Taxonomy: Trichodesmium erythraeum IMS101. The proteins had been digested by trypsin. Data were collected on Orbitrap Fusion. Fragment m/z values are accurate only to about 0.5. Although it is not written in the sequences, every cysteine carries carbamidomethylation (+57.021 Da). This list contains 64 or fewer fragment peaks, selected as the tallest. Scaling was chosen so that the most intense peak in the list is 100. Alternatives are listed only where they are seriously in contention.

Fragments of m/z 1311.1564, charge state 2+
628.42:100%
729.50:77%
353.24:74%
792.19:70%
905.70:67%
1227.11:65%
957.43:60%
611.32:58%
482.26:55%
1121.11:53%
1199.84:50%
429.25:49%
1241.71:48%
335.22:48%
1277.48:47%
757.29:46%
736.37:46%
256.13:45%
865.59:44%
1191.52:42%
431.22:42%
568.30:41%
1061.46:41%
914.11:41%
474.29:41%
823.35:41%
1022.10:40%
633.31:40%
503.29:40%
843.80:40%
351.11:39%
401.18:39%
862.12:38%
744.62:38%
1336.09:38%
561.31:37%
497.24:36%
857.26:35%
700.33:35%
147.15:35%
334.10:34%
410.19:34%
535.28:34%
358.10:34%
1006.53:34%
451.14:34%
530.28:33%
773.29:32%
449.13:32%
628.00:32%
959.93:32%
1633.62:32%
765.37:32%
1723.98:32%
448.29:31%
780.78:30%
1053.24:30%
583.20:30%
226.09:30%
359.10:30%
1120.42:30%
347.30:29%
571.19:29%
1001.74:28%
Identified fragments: 147.15 y1, 347.30 y3, 628.42 y6, 729.50 y7, 957.43 y9, 757.29 b9, 571.19 b7-H2O
Ranked matches:
1. ACGGGVSPAIAQWFDFDLTPAISLK - highly likely
Mods: only the fixed ones; Elemental formula: C120H181N29O35S; Share of listed intensity explained: 14%; Cleavages seen: 6 of 24; Neutral mass: 2620.298 Da; Order not shown by the fragments: A1-A9, I10-F16, D17-L18, P20-I22, S23-L24